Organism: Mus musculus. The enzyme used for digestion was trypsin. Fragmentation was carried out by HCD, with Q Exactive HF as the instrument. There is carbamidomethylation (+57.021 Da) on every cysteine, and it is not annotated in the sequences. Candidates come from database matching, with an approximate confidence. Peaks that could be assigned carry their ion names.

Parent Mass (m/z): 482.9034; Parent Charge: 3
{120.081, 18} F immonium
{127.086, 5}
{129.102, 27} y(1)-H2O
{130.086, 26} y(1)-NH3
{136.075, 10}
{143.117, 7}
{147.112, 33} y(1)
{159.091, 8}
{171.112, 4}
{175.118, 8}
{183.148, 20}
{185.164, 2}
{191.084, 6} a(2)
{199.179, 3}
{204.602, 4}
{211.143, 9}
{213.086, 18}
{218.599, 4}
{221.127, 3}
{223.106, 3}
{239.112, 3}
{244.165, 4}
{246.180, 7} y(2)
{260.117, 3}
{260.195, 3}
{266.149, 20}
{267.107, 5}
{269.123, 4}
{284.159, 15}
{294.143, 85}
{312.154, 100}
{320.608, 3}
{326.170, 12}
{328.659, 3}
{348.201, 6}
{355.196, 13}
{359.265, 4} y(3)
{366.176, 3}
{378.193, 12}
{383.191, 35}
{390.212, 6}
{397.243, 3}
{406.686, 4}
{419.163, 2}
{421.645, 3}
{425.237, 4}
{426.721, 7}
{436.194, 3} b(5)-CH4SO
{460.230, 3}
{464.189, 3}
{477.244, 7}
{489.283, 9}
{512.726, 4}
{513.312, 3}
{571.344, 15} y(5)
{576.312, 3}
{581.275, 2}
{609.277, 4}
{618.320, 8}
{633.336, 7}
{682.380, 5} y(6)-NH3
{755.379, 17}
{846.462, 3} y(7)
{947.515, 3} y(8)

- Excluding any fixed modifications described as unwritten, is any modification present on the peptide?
  Modified: yes (oxidation on M1).

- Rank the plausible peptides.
  M(+15.99)ASGHTFQPDLVK [99%]

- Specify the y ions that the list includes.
  y1, y2, y3, y5, y7 and y8.

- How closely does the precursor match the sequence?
  Calculation gives m/z 482.9064, hence an error of -6.2 ppm.

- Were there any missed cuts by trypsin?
  No missed cleavages.